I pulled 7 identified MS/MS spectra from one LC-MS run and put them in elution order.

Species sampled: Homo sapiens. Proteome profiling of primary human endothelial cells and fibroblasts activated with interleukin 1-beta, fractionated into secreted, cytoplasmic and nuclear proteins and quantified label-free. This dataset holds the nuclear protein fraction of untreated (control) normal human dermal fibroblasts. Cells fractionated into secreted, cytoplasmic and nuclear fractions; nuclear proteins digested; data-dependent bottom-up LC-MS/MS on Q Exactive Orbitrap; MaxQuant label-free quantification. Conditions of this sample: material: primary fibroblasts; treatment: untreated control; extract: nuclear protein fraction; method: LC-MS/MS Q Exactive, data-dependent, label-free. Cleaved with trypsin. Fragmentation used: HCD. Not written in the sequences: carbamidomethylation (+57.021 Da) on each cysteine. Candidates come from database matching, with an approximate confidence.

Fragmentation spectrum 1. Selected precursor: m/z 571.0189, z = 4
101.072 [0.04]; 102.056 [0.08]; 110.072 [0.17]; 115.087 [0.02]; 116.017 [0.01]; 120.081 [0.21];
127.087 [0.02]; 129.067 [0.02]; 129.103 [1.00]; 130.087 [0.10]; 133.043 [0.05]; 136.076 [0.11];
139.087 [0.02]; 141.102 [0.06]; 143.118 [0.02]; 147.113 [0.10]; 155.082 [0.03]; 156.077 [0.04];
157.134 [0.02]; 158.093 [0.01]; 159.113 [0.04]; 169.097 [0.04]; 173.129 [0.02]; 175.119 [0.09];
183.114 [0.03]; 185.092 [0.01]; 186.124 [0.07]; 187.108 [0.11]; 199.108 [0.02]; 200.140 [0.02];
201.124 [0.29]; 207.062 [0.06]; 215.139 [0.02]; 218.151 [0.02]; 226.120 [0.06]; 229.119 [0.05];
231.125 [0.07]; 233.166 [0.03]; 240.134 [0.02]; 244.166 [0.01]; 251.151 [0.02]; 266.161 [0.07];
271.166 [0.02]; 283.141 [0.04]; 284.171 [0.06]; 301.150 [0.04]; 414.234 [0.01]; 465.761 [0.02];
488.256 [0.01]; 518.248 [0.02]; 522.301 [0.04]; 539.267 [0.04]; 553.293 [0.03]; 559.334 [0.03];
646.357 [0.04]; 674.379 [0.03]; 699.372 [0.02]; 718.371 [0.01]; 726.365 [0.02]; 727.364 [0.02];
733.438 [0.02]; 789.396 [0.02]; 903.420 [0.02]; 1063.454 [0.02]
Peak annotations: y1 +K at 147.113; y2 +H at 284.171; y4 +FK at 559.334; y6 +DD at 789.396; y7 +N at 903.420; y8 +C at 1063.454; y11++ +KFI at 726.365; b2 +GK at 186.124; b3 +D at 301.150; b4 +I at 414.234; y1-H2O at 129.103; y1-NH3 at 130.087; y2-H2O at 266.161; b2-NH3 at 169.097; b3-H2O at 283.141; b4-NH3++ at 199.108; imm E at 102.056; imm H at 110.072; imm F at 120.081; imm C(cam) at 133.043
Ranked matches: {"GKDIEDGDKFICNDDFKHK": 0.99}
Theoretical neutral mass: 2280.0481 Da
Measured neutral mass: 2280.046 Da

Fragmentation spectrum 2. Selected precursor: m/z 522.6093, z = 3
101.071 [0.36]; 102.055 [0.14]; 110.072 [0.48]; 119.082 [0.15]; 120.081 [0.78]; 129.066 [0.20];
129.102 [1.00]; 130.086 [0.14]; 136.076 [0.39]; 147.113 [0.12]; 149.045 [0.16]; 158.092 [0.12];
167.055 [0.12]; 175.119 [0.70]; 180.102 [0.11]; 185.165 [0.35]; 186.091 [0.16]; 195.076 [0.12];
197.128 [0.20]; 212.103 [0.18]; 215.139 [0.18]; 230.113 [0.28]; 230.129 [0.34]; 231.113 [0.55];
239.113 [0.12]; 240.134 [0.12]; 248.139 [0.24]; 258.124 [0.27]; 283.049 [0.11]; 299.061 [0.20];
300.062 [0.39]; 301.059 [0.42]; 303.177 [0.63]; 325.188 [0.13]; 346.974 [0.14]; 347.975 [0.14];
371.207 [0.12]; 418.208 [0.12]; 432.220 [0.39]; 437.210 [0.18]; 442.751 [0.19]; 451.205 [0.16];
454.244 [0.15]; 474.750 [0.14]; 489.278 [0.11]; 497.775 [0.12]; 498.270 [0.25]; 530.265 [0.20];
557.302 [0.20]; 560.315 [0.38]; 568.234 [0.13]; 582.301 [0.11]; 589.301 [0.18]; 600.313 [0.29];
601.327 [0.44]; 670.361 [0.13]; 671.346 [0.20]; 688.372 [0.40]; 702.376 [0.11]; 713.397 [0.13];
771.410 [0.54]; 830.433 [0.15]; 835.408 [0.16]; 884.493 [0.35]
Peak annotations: y1 +R at 175.119; y2 +Q at 303.177; y3 +E at 432.220; y4 +K at 560.315; y5 +Q at 688.372; y6 +M(+15.99) at 835.408; y6++ at 418.208; y7++ +L at 474.750; y9++ +TQ at 589.301; y1-NH3 at 158.092; y5-H2O at 670.361; y5-NH3 at 671.346; y6-CH4SO at 771.410; y7-CH4SO at 884.493; y7-CH4SO++ at 442.751; y8-NH3++ at 530.265; y9-CH4SO++ at 557.302; b2-H2O at 258.124; b3-H2O at 371.207; b5-H2O at 600.313; b6-H2O at 713.397; a1 at 101.071; a2 at 248.139; imm E at 102.055; imm F at 120.081
Ranked matches: {"QFLTQLM(+15.99)QKEQR": 0.99}
Theoretical neutral mass: 1564.8032 Da
Measured neutral mass: 1564.806 Da

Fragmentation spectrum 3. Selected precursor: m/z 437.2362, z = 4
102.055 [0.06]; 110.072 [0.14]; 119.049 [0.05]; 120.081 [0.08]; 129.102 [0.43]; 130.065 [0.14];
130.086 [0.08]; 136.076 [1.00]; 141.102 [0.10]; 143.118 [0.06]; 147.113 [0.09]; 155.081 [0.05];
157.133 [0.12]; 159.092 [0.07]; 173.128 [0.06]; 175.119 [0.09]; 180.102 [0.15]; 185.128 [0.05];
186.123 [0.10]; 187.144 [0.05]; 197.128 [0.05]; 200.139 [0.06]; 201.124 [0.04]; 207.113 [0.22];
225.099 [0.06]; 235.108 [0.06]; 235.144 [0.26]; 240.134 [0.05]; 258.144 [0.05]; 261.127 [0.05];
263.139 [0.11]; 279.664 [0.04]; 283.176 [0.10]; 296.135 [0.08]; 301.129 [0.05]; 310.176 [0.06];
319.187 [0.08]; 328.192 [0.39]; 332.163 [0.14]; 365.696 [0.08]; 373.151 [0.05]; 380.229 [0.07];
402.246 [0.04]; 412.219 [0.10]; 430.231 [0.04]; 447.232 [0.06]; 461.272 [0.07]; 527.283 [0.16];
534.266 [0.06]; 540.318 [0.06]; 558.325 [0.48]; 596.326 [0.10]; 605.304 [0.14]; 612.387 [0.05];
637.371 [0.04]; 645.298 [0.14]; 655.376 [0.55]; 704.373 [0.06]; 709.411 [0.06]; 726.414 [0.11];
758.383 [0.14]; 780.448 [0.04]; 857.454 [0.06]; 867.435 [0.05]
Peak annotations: y1 +K at 147.113; y4 +GKE at 461.272; y5 +P at 558.325; y5++ at 279.664; y6 +P at 655.376; y6++ at 328.192; y7 +A at 726.414; b6 at 645.298; b7 +L at 758.383; b8 +V at 857.454; y1-H2O at 129.102; y1-NH3 at 130.086; y2-H2O at 258.144; y5-H2O at 540.318; y6-H2O at 637.371; y6-H2O++ at 319.187; int(PG) at 155.081; int(GK) at 186.123; int(YA-CO) at 207.113; int(YA) at 235.108; int(VY-CO) at 235.144; int(VY) at 263.139; int(PGK) at 283.176; int(WEG) at 373.151; int(PPGK) at 380.229; int(PGKE) at 412.219; imm E at 102.055; imm Y at 136.076; imm W at 159.092
Ranked matches: {"SGKWEGLVYAPPGKEK": 0.99}
Theoretical neutral mass: 1744.9148 Da
Measured neutral mass: 1744.916 Da

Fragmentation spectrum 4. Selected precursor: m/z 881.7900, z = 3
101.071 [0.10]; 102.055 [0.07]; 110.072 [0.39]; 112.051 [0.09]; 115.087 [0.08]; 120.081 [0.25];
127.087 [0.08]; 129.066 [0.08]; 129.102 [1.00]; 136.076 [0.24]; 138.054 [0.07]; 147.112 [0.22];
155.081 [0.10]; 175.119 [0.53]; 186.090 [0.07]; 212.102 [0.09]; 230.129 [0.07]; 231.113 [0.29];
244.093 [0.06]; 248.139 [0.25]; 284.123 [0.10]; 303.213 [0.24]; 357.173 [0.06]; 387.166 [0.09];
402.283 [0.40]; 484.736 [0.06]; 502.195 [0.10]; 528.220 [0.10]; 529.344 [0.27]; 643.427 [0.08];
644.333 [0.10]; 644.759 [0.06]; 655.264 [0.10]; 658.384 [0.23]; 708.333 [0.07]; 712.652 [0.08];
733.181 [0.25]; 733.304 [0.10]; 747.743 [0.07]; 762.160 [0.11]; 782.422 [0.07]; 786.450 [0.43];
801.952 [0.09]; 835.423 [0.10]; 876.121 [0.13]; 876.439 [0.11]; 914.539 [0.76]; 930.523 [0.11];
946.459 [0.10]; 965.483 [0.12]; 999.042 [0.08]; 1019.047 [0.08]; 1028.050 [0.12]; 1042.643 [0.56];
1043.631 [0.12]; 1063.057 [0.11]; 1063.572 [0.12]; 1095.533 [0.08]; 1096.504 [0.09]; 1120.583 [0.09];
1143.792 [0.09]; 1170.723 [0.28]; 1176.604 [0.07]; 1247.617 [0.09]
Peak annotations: y1 +R at 175.119; y5 at 529.344; y6 +E at 658.384; y7 +Q at 786.450; y8 +K at 914.539; y9 +K at 1042.643; y10 +K at 1170.723; y16++ at 930.523; y17++ +H at 999.042; y20++ +DAG at 1120.583; y18-NH3++ at 1019.047; b3-NH3 at 387.166; b4-NH3 at 502.195; a1 at 101.071; a2 at 248.139; parent-NH3+++ at 876.121; int(AG) at 129.066; int(QD) at 244.093; int(ENI) at 357.173; imm E at 102.055; imm H at 110.072; imm F at 120.081
Ranked matches: {"QFQDAGHFDAENIKKKQEALVAR": 0.90}
Theoretical neutral mass: 2642.3565 Da
Measured neutral mass: 2642.348 Da

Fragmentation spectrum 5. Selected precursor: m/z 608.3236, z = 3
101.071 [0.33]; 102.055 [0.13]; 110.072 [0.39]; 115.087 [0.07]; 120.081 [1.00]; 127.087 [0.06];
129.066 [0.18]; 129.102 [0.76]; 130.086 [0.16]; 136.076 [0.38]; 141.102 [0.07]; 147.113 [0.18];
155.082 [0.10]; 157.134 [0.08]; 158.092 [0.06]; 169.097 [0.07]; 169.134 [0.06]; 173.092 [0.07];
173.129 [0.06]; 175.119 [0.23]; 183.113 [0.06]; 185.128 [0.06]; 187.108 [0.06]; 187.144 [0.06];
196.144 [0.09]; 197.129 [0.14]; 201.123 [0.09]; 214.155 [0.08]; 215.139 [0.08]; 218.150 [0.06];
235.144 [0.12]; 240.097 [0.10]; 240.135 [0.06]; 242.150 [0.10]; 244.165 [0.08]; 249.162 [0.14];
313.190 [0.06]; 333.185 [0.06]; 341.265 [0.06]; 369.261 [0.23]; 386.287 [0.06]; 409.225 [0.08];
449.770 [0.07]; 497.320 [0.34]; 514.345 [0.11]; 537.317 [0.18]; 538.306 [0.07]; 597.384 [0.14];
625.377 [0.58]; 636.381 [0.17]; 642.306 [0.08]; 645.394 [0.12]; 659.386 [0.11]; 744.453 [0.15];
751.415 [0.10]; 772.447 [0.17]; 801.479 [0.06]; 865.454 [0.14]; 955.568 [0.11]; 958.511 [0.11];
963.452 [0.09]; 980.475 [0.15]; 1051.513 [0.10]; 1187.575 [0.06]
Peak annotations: y1 +K at 147.113; y4 +SRF at 537.317; y5 +V at 636.381; y6 +D at 751.415; y7 +N at 865.454; y8 +D at 980.475; y9 +A at 1051.513; b3 +RVL at 369.261; b4 +Q at 497.320; b4++ at 249.162; b5 +Q at 625.377; b5++ at 313.190; b6 +F at 772.447; b8 +AD at 958.511; b10 +ND at 1187.575; y1-H2O at 129.102; y1-NH3 at 130.086; y8-NH3 at 963.452; b2-NH3++ at 120.081; a3 at 341.265; a5 at 597.384; a6 at 744.453; int(VS-H2O) at 169.097; int(VS) at 187.108; int(LQ-CO) at 214.155; int(LQ) at 242.150; imm Q at 101.071
Ranked matches: {"RVLQQFADNDVSRFK": 0.99}
Theoretical neutral mass: 1821.9486 Da
Measured neutral mass: 1821.949 Da

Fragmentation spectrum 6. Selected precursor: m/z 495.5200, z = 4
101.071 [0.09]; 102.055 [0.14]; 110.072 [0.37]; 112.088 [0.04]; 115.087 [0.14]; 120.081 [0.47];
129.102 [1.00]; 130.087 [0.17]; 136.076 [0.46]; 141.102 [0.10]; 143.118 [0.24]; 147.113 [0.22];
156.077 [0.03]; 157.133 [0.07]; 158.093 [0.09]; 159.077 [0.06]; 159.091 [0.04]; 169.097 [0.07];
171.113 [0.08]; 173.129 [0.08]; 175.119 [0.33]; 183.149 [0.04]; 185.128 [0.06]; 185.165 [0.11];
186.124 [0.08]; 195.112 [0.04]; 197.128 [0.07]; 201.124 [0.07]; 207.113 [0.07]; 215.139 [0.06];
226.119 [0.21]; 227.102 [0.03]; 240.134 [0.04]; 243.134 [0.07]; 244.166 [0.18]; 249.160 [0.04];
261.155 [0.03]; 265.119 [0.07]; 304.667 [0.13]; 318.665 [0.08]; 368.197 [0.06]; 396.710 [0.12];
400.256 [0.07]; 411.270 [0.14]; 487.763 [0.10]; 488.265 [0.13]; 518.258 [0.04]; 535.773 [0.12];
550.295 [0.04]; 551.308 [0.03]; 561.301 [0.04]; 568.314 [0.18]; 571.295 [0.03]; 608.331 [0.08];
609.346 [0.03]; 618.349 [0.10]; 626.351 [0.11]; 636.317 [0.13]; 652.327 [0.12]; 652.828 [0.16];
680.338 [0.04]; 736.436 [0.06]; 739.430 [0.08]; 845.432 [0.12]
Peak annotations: y1 +K at 147.113; y2 +N at 261.155; y4++ +AF at 240.134; y5 +A at 550.295; y8 +SAH at 845.432; y10++ +PQ at 535.773; y11++ +A at 571.295; b2 +GI at 171.113; b4 +KT at 400.256; b5++ +P at 249.160; b6 +E at 626.351; b7 +I at 739.430; y1-H2O at 129.102; y1-NH3 at 130.087; b3-H2O++ at 141.102; b6-H2O at 608.331; a2 at 143.118; imm Q at 101.071; imm E at 102.055; imm H at 110.072; imm F at 120.081
Ranked matches: {"GIKTPEIVAPQSAHAAFNK": 0.90}
Theoretical neutral mass: 1978.0636 Da
Measured neutral mass: 1978.051 Da

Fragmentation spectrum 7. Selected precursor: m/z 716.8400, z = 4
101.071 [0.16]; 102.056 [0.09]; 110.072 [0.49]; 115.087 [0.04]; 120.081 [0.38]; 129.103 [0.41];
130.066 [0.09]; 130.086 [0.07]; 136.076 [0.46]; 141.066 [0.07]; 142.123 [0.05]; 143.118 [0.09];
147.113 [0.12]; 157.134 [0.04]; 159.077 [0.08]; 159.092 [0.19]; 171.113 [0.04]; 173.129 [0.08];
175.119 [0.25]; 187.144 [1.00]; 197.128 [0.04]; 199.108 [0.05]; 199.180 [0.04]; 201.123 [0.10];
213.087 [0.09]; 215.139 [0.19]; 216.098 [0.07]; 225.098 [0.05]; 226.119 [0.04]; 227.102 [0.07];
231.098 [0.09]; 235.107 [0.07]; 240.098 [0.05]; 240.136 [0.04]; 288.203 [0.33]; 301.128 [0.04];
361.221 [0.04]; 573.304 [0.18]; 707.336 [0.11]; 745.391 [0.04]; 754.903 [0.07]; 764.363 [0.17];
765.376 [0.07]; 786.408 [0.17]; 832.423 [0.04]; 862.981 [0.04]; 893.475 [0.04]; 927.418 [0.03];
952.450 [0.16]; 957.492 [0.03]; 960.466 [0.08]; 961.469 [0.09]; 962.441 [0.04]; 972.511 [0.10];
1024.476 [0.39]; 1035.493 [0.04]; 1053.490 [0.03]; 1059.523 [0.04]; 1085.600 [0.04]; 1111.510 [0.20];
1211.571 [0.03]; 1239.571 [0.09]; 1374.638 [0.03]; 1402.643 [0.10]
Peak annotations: y1 +R at 175.119; y6 at 764.363; y7 +Y at 927.418; y8 +P at 1024.476; y9 +S at 1111.510; b2 +TI at 215.139; b2-H2O at 197.128; b16-H2O++ at 960.466; a2 at 187.144; int(PE-CO) at 199.108; int(HS) at 225.098; int(PE) at 227.102; int(YA) at 235.107; int(YH) at 301.128; imm E at 102.056; imm H at 110.072; imm F at 120.081; imm Y at 136.076; imm W at 159.092
Ranked matches: {"TIAFGRYELDTWYHSPYPEEYAR": 0.90}
Theoretical neutral mass: 2863.3242 Da
Measured neutral mass: 2863.331 Da